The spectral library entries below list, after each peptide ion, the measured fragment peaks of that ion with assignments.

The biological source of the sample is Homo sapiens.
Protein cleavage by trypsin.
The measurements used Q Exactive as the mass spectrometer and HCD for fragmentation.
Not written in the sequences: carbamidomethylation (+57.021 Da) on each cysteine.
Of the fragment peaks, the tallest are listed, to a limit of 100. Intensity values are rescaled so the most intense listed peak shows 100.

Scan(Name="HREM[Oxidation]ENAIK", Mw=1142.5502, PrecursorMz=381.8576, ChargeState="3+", peaks=[(101.107,1,"K immonium"),(102.055,1,"E immonium"),(110.067,1),(110.071,29,"H immonium"),(122.071,4),(129.102,40,"y1-H2O"),(130.086,52,"y1-NH3"),(133.590,2),(147.113,36,"y1"),(147.587,4,"b2++"),(150.066,8),(186.087,2,"internal NA"),(198.111,7),(209.412,3),(211.118,4),(216.097,4),(253.627,1),(260.196,4,"y2"),(264.109,1),(285.626,5,"b4++"),(291.143,2),(294.167,4,"b2"),(303.884,1),(304.151,2),(318.146,2),(327.510,1),(331.233,1,"y3"),(331.845,4),(336.150,4),(350.147,6,"b5++"),(354.850,2),(360.524,24,"prec-CH4SO+++"),(361.172,5),(365.156,1),(366.657,3),(375.169,33),(384.658,7),(388.177,3),(393.171,19),(396.690,9),(398.162,5,"b6-H2O++"),(398.654,7,"b6-NH3++"),(401.682,1),(402.176,4),(407.136,1),(407.168,100,"b6++"),(407.201,2),(410.688,29),(420.176,5),(423.208,1,"b3"),(428.689,17),(433.681,4,"b7-H2O++"),(434.174,5,"b7-NH3++"),(442.687,45,"b7++"),(444.719,1),(445.276,1,"y4"),(471.753,3,"y8-CH4SO++"),(476.719,3),(485.231,1),(503.753,4,"y8++"),(635.287,1,"b5-CH4SO"),(699.285,3,"b5"),(747.307,1),(749.328,8,"b6-CH4SO"),(792.372,10),(813.328,9,"b6"),(820.367,14,"b7-CH4SO"),(856.369,11,"a7"),(884.367,20,"b7")])
Confidence: very high, 99%

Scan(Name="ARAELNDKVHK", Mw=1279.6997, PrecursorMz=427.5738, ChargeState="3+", peaks=[(101.107,4,"K immonium"),(102.055,4,"E immonium"),(110.071,74,"H immonium"),(129.102,100,"y1-H2O"),(130.086,43,"y1-NH3"),(147.113,35,"y1"),(156.077,42),(166.061,7),(175.119,4),(200.618,8),(201.087,4,"internal AE"),(209.139,5,"internal VH-CO"),(211.119,20,"b2-NH3"),(214.616,8,"b4++"),(220.108,8),(221.139,4),(226.118,11),(228.145,16,"b2"),(237.134,39,"internal VH"),(238.652,5),(244.129,6,"internal DK"),(247.165,3),(247.657,5,"y4-NH3++"),(248.155,13),(255.145,11),(256.171,6,"y4++"),(257.160,12),(266.161,40,"y2-H2O"),(271.187,6,"a3"),(272.171,6),(282.156,4,"b3-NH3"),(284.171,37,"y2"),(299.182,13,"b3"),(304.679,6,"y5-H2O++"),(313.685,7,"y5++"),(323.134,8),(325.186,3),(337.234,5),(339.681,3),(341.144,4),(341.676,15),(353.187,6),(361.700,4,"y6-H2O++"),(362.192,5,"y6-NH3++"),(365.229,21,"y3-H2O"),(370.187,5),(370.706,3,"y6++"),(375.180,5),(383.239,31,"y3"),(385.255,4),(400.229,37),(409.891,4),(410.182,5),(411.199,5,"b4-NH3"),(415.566,5),(415.896,13),(418.693,7),(421.569,52,"prec-H2O+++"),(452.260,6),(457.241,6,"internal NDKV"),(480.256,14,"internal DKVH"),(485.277,5),(490.269,28,"b9-H2O++"),(493.323,9,"y4-H2O"),(495.759,6),(498.266,4),(499.273,19,"b9++"),(511.334,15,"y4"),(513.314,20,"a5"),(518.271,8),(523.298,6,"b5-H2O"),(541.308,67,"b5"),(544.800,3),(545.287,29),(553.806,53),(558.334,12),(558.797,4,"b10-H2O++"),(559.291,8,"b10-NH3++"),(567.803,38,"b10++"),(576.809,35),(594.298,7),(608.351,19,"y5-H2O"),(625.341,4),(626.361,30,"y5"),(655.351,29,"b6"),(682.342,4),(698.392,5),(705.368,6),(722.392,6,"y6-H2O"),(723.377,11,"y6-NH3"),(740.405,14,"y6"),(753.349,16,"b7-NH3"),(770.377,59,"b7"),(787.404,11),(881.448,5,"b8-NH3"),(898.473,19,"b8"),(969.546,16,"a9"),(979.526,7,"b9-H2O"),(980.515,5,"b9-NH3"),(997.540,23,"b9")])
Confidence: very high, 99%